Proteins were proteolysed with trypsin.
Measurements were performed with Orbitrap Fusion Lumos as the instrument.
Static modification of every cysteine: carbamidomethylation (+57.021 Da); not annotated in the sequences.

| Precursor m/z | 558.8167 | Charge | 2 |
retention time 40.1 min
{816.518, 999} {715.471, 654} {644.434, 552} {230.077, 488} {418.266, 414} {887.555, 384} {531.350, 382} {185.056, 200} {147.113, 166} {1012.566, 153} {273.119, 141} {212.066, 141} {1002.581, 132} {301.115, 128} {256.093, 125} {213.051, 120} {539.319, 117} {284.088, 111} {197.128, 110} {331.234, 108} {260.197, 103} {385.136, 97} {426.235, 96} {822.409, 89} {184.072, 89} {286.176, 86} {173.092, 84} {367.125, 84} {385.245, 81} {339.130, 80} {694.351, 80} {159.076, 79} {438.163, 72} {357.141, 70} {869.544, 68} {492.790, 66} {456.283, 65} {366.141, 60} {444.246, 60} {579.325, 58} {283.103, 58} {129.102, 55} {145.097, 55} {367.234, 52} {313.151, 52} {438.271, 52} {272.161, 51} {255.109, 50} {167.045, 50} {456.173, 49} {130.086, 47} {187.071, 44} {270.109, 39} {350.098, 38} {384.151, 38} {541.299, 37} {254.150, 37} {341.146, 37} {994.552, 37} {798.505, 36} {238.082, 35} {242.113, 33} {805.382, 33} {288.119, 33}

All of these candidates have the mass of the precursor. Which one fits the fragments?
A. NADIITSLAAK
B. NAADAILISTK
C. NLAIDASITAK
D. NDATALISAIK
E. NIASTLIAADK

D
How many b and y ions does each candidate match? 4 for A, 2 for B, 2 for C, 12 for D and 2 for E.

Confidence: confident, 99%
Matched peaks:
129.10 → y1-H2O
130.09 → y1-NH3
145.10 → AT-CO internal
147.11 → y1
159.08 → SA internal
173.09 → AT internal
187.07 → DA internal
212.07 → b2-H2O
213.05 → b2-NH3
230.08 → b2
254.15 → ISA-H2O internal
260.20 → y2
270.11 → DAT-H2O internal
272.16 → ISA internal
273.12 → a3
283.10 → b3-H2O
284.09 → b3-NH3
286.18 → TAL internal
288.12 → DAT internal
301.12 → b3
331.23 → y3
384.15 → b4-H2O
385.14 → b4-NH3
385.25 → ALIS internal
418.27 → y4
456.17 → b5-NH3
492.79 → y10-H2O^2
531.35 → y5
644.43 → y6
715.47 → y7
798.51 → y8-H2O
816.52 → y8
869.54 → y9-H2O
887.56 → y9
1002.58 → y10